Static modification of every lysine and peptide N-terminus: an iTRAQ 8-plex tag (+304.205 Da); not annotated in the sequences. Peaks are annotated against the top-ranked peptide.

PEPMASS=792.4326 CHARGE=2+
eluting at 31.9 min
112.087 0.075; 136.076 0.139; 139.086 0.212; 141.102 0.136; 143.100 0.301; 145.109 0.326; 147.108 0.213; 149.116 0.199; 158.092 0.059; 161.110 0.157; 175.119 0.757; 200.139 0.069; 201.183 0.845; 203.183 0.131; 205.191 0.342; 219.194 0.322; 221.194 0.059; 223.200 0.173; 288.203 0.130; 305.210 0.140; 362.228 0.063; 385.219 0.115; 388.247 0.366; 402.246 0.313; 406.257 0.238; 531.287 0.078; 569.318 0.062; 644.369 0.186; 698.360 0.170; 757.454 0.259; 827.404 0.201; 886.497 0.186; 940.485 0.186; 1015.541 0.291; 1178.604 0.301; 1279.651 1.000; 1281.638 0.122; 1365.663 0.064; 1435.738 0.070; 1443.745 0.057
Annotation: {"1279.651": "b8-NH3", "175.119": "y1", "402.246": "y3", "1178.604": "y9", "1015.541": "y8", "757.454": "y6", "406.257": "b1", "827.404": "b4", "644.369": "y5", "940.485": "b5", "886.497": "y7", "698.360": "b3", "305.210": "intact tag", "136.076": "imm(Y)", "288.203": "y2", "385.219": "y3-NH3", "531.287": "y4", "112.087": "imm(R-NH3)", "569.318": "b2", "158.092": "y1-NH3"}
ID: TYEEILENIR 99%
Modified residues: only the fixed ones
Elemental formula: C63[13C]7H114N17[15N]O23
Precursor mass error: -0.2 ppm
Cleavages seen: 9 of 9

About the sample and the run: Sample species: Acanthochromis polyacanthus. The sample: material: whole brain; time: juvenile, 5 weeks old; extract: protein, tryptic peptides, SCX fractionated; mixed channels: control and elevated CO2 (short-term, long-term, inter-generational) for sensitive and tolerant parental phenotypes. The proteins were cleaved with trypsin. Acquisition was done on Q Exactive HF.